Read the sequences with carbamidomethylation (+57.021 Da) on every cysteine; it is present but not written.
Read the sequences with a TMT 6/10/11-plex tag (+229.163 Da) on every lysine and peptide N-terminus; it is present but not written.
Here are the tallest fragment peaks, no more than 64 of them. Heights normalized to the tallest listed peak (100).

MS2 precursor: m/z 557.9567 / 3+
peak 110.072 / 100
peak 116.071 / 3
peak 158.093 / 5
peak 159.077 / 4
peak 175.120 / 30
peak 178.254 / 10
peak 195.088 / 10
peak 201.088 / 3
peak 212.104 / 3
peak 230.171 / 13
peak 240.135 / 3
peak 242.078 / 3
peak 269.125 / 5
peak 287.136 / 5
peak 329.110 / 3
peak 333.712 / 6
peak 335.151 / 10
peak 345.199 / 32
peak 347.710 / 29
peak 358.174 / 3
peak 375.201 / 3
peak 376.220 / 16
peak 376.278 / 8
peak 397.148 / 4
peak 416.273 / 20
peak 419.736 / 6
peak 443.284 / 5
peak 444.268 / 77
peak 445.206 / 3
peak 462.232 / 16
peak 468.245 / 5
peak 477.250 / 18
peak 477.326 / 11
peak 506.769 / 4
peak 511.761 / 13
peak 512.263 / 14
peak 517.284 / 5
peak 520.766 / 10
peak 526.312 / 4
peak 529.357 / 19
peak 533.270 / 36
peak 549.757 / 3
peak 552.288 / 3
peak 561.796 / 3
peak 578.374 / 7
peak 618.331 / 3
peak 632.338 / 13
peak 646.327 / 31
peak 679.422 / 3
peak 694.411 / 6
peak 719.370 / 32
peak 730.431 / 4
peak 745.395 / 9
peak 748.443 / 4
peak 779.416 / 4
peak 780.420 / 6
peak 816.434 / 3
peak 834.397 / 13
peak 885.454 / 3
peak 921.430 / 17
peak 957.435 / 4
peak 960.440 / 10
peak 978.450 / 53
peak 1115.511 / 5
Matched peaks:
mz,ion
175.120,y1 +R
375.201,y3 +AE
462.232,y4 +S
533.270,y5 +A
632.338,y6 +V
719.370,y7 +S
834.397,y8 +D
921.430,y9 +S
978.450,y10 +G
1115.511,y11 +H
345.199,b1 +N(deam)
444.268,b2 +V
694.411,b4 +IH
347.710,b4++
376.220,b5++ +G
419.736,b6++ +S
477.250,b7++ +D
520.766,b8++ +S
158.093,y1-NH3
287.136,y2-NH3
358.174,y3-NH3
445.206,y4-NH3
960.440,y10-H2O
468.245,b7-H2O++
511.761,b8-H2O++
416.273,a2
529.357,a3
159.077,internal-AS
195.088,internal-HG
201.088,internal-AE
397.148,internal-HGSD
110.072,immonium H
230.171,tag ion
512.263,b8-H2O++ isotope
Likeliest peptide: N(deam)VIHGSDSVASAER
ID confidence: 0.99
Next best: none close
Species: Desulfitobacterium hafniense | Observed mass: 1670.848 Da | Residues the ladder does not order: A12-E13

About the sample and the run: Material from Desulfitobacterium hafniense DCB-2 was analysed. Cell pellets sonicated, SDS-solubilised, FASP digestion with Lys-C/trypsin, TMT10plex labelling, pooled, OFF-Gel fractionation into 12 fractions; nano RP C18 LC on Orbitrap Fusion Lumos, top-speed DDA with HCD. Conditions of this sample: strain: DCB-2; material: cells; extract: OFF-Gel peptide fraction; fraction: 02. Digestion was done with trypsin. Spectra from Orbitrap Fusion Lumos, fragmentation method HCD.